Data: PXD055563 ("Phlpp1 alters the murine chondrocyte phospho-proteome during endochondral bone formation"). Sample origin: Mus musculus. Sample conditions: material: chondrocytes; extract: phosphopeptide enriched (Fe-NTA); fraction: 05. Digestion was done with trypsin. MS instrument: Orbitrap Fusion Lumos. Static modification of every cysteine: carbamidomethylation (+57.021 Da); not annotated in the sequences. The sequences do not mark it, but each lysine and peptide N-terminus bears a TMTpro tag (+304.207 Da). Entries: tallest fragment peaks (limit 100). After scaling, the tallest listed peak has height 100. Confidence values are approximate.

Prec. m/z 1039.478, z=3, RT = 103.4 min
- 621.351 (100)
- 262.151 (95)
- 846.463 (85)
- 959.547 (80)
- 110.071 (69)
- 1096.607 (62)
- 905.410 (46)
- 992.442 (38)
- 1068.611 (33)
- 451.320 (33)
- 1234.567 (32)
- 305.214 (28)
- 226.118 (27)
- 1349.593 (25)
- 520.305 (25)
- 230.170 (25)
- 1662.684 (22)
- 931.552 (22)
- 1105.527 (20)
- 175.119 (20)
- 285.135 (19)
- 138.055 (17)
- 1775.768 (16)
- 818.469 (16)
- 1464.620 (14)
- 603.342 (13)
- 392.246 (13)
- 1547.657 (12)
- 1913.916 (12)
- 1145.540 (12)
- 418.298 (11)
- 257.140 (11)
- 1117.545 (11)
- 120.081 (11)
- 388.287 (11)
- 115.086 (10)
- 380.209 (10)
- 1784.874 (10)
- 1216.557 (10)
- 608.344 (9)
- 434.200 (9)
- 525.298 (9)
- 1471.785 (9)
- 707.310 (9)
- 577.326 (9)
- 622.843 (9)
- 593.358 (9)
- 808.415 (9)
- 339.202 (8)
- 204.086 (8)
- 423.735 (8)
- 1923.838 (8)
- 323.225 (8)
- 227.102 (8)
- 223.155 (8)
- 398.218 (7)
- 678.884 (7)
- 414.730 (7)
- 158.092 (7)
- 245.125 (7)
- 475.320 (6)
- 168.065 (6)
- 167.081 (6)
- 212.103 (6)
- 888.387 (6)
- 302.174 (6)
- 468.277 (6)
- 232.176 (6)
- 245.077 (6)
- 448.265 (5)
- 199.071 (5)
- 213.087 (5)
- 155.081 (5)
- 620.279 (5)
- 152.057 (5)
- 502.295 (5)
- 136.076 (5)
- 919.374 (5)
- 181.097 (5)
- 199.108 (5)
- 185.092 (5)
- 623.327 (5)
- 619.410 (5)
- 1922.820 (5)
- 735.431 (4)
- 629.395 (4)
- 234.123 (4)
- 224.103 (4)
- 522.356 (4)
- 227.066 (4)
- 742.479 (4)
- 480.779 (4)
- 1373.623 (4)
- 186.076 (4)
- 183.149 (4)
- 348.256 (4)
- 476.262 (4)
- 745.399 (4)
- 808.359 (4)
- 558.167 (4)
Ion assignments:
y1 +R 175.12
y2 +S 262.15
y4 +GD 434.20
y5 +W 620.28
y6 +S 707.31
y7 +T 808.36
y8 +P 905.41
y9 +S 992.44
y10 +I 1105.53
y11 +E 1234.57
y12 +D 1349.59
y13 +D 1464.62
b1 +S 392.25
b2 +Q 520.31
b3 +T 621.35
b5 +PQ 846.46
b6 +L 959.55
b7 +H 1096.61
b9^2 +FL 678.88
b10 +D 1471.79
y1-NH3 158.09
y2-NH3 245.13
y8-NH3 888.39
y11-H2O 1216.56
y14-H3PO4 1547.66
y15-H3PO4 1662.68
y16-H3PO4 1775.77
b2-H2O 502.30
b3-H2O 603.34
b13-H3PO4 1784.87
b14-H3PO4 1913.92
a3 593.36
a5 818.47
a6 931.55
a7 1068.61
SP-H2O internal 167.08
TP-H2O internal 181.10
SP internal 185.09
TP internal 199.11
PQ internal 226.12
DE-H2O internal 227.07
DE internal 245.08
HF-CO internal 257.14
HF internal 285.14
PQL internal 339.20
LHF internal 398.22
PQLH internal 476.26
PQLHF internal 623.33
imm. H 110.07
imm. F 120.08
tag ion 305.21
Assignment: SQTPQLHFLDT[Phospho]DDEISPTSWGDSR
ID confidence: 0.99
Elemental formula: C125[13C]7H200N33[15N]2O50P
Monoisotopic mass: 3115.4096 Da
Intensity explained: 75%
Bonds covered: 20 of 23
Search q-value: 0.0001
Protein match: Telomerase-binding protein EST1A (Smg6, P61406)
Location: 468-491
Protein's organism: Mus musculus
Measured neutral mass: 3115.412 Da
Stretches of unproven order: P4-Q5, F8-L9, G21-D22